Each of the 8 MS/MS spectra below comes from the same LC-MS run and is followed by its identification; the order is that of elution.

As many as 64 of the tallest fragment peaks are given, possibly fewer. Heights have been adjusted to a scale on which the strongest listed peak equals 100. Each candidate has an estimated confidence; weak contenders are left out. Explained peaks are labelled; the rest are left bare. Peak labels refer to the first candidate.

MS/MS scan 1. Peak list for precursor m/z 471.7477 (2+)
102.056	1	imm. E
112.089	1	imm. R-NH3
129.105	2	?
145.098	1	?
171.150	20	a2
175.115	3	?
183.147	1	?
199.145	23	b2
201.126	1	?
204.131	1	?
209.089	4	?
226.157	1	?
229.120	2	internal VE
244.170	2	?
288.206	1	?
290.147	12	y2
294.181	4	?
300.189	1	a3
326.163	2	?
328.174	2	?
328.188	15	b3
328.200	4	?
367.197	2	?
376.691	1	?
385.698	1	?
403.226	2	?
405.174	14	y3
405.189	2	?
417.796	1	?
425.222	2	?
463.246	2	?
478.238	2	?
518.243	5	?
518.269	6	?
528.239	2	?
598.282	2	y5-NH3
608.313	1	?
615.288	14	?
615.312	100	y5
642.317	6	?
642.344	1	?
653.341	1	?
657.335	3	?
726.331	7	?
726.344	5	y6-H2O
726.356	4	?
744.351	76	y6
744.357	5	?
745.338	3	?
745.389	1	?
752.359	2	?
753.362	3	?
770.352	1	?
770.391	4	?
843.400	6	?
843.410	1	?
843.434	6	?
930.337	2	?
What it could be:
1. VVEPIDDR, probability 0.99

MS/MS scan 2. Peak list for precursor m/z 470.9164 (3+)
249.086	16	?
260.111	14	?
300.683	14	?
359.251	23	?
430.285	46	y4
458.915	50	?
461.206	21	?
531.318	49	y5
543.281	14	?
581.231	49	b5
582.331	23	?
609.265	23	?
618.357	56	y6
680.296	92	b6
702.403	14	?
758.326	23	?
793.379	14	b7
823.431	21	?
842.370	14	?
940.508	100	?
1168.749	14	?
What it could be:
1. ANHEEVLSTAAIR, probability 0.90

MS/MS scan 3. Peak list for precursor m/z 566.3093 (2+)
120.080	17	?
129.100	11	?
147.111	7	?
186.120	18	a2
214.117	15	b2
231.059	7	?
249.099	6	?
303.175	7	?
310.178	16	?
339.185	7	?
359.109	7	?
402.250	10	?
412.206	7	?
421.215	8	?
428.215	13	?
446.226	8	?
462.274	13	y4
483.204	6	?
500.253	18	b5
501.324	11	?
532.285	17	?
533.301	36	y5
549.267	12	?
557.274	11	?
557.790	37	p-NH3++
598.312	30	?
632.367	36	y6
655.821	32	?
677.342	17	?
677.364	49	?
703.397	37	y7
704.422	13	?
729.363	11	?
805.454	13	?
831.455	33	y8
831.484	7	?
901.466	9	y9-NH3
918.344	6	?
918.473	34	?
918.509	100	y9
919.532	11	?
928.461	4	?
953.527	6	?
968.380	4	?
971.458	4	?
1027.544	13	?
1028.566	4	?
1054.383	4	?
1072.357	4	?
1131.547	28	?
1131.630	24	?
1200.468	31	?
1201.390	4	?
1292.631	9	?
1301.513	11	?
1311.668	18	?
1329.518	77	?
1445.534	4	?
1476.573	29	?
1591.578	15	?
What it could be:
1. NVSQAVASSLR, probability 0.99

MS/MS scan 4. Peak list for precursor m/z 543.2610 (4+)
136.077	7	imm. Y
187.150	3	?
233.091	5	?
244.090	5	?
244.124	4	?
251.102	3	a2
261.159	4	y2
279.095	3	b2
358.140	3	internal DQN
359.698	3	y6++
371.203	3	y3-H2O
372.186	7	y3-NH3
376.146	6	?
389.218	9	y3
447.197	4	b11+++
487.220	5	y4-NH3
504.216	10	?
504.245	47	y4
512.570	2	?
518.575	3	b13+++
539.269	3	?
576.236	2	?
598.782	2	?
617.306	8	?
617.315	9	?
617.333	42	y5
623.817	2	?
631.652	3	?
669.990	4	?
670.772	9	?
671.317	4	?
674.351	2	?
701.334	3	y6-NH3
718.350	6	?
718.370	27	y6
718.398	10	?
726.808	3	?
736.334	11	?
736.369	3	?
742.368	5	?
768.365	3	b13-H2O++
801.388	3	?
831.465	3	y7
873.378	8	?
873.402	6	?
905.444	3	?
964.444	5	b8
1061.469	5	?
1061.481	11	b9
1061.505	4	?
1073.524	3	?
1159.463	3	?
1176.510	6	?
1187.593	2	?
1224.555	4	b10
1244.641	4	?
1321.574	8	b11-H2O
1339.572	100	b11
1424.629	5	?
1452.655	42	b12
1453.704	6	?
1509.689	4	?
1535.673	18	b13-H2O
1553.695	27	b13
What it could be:
1. YDSTHGRFPYDITIDQNK, probability 0.99

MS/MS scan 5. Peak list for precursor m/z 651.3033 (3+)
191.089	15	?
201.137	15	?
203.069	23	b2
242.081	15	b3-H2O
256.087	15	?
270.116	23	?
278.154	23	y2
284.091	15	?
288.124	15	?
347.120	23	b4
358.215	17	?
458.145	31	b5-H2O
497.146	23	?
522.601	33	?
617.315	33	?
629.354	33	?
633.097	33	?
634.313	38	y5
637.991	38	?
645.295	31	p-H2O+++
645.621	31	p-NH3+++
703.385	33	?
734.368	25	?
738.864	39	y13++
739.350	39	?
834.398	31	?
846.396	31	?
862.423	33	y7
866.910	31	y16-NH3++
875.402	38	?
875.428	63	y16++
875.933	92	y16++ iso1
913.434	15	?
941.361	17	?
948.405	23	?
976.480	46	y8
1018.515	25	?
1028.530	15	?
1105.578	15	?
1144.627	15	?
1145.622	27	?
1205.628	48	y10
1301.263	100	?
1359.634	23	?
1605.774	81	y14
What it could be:
1. DSGSEAAETKNEVQDLMK, probability 0.90

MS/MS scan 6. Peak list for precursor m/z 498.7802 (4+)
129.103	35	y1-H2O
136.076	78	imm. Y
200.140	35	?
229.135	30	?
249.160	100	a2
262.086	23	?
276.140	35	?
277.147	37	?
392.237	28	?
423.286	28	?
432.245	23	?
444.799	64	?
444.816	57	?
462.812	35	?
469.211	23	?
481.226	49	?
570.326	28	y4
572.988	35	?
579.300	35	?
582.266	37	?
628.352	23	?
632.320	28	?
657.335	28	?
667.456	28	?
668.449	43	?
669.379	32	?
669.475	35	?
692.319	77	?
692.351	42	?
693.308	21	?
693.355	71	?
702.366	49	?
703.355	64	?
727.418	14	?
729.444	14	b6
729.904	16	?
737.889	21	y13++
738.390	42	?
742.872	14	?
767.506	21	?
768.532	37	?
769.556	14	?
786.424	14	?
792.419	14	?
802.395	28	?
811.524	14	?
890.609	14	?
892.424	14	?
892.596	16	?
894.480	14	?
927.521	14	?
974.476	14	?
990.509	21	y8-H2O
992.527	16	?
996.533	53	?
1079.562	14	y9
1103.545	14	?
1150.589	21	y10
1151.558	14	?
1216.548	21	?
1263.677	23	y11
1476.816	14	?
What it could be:
1. YLIKPNIAADSHVFYLK, probability 0.90

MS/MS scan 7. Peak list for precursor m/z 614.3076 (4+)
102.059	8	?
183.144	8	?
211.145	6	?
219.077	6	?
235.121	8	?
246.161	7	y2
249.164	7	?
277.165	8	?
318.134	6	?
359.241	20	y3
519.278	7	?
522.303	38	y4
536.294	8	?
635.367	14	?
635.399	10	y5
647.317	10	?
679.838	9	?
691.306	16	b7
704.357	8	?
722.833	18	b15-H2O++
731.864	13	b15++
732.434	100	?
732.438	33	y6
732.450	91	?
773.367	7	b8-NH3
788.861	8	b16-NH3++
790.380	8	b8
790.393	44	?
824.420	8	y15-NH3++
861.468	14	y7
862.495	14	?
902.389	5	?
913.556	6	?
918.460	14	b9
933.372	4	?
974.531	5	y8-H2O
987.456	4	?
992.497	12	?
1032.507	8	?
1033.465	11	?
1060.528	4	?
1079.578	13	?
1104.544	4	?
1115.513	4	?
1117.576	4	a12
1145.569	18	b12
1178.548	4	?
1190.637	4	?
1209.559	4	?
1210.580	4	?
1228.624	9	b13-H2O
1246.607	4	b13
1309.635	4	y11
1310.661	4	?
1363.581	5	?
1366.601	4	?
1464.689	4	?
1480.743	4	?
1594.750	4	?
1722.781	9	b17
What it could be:
1. GDVPHNAVQGGITESMEPLYIAR, probability 0.99

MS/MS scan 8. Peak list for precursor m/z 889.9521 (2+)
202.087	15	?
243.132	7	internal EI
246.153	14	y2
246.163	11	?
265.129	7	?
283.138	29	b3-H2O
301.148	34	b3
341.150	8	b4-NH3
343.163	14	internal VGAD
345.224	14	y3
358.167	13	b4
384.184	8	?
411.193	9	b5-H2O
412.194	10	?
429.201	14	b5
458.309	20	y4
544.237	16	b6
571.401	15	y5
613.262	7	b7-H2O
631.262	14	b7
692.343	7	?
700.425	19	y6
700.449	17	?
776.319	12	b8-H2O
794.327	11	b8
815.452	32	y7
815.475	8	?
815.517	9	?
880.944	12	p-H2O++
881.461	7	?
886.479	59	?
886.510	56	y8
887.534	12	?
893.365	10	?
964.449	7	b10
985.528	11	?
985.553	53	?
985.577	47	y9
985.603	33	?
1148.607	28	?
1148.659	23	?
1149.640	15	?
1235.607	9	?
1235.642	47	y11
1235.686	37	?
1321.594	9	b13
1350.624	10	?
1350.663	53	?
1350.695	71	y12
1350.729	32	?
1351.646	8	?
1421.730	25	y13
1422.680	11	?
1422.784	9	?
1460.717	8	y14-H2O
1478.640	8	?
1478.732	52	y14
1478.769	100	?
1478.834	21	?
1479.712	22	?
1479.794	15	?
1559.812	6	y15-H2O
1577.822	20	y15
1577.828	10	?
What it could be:
1. NSVGADSYVADEILVAR, probability 0.99

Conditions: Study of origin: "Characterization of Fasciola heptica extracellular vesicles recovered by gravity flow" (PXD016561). The sample is from Fasciola hepatica. The study characterises the protein cargo of extracellular vesicles released in vitro by adult Fasciola hepatica and isolated by a gravity flow dialysis method, comparing it with vesicles from differential centrifugation, and tests their immunomodulatory effects on murine dendritic cells. The deposited data are a shotgun proteomics identification of the gravity-flow vesicles. Sample details: material: extracellular vesicles from excretory-secretory products; time: adult stage, 5 h culture; extract: gravity flow dialysis isolation. Enzyme: trypsin.